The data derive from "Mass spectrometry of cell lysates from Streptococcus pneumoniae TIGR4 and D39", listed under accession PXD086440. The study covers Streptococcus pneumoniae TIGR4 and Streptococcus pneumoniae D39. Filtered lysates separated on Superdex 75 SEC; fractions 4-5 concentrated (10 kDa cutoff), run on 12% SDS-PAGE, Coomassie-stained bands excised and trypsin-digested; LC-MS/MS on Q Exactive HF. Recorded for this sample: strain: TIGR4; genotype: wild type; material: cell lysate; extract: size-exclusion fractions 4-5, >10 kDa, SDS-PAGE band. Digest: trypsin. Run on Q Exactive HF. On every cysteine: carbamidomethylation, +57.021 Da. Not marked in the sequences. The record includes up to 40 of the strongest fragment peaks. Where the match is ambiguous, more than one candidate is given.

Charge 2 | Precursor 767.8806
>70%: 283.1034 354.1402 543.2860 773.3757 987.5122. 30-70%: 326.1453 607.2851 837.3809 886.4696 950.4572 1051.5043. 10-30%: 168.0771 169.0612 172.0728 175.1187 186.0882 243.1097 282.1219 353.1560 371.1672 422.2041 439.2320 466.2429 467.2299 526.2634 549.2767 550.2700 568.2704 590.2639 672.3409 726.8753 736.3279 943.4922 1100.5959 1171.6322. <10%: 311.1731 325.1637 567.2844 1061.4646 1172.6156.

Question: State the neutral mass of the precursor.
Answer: In daltons, 1533.747, from (m/z − 1.00728) × 2.

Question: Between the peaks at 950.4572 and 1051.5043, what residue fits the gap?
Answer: The interval measures 101.0471 and matches threonine (T), residue mass 101.0477.

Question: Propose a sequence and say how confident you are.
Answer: {"QGNALTITEPSM[Oxidation]TR": 0.99}

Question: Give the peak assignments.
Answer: 168.0771 is b2-H2O, 169.0612 is b2-NH3, 172.0728 is int. GN, 175.1187 is y1, 186.0882 is b2, 243.1097 is int. GNA, 282.1219 is b3-H2O, 283.1034 is b3-NH3, 353.1560 is b4-H2O, 354.1402 is b4-NH3, 371.1672 is b4, 466.2429 is b5-H2O, 467.2299 is b5-NH3, 526.2634 is y9(2+), 543.2860 is y5-CH4SO, 567.2844 is b6-H2O, 568.2704 is b6-NH3, 590.2639 is y5-NH3, 607.2851 is y5, 736.3279 is y6, 773.3757 is y7-CH4SO, 837.3809 is y7, 950.4572 is y8, 987.5122 is y9-CH4SO, 1051.5043 is y9, 1100.5959 is y10-CH4SO, 1171.6322 is y11-CH4SO

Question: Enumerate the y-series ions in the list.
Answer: y1, y5, y6, y7, y8 and y9.

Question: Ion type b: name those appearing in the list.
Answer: b2 and b4.

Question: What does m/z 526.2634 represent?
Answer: m/z 526.2634 is y9(2+): the last 9 residues (TITEPSMTR), charge 2+.